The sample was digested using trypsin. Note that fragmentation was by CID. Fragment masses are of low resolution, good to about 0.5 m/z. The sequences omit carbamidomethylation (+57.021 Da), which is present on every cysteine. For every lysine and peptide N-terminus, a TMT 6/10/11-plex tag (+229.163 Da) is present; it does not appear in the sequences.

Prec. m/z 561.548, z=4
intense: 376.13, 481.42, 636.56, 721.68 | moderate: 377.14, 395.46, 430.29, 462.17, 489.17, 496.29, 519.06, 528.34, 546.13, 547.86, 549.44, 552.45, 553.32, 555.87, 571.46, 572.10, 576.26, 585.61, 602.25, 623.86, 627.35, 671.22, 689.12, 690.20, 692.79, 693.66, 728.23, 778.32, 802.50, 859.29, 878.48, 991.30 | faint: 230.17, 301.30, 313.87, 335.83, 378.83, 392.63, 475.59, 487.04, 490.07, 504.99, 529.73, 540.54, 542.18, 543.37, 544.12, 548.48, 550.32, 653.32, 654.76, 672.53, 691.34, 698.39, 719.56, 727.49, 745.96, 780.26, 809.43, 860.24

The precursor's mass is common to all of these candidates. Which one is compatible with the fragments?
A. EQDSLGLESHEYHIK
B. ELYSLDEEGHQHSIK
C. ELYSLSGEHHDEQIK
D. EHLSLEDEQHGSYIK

A
Per candidate, the matched b and y ions number 23 for A, 5 for B, 6 for C and 6 for D.

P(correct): 0.99
Assignments:
y(10)²⁺	721.68
y(8)²⁺	636.56
y(1)	376.13
y(10)³⁺	481.42
b(4)	689.12
y(7)²⁺	572.10
b(13)³⁺ or b(9)-H2O²⁺	585.61
b(11)²⁺	728.23
b(4)-H2O	671.22
b(6)	859.29
y(2)	489.17
y(6)²⁺	528.34
y(11)³⁺	519.06
y(1) 13C	377.14
b(4) 13C	690.20
b(3)	602.25
y(9)²⁺	692.79
y(11)²⁺	778.32
b(6) 13C	860.24
b(12)²⁺	809.43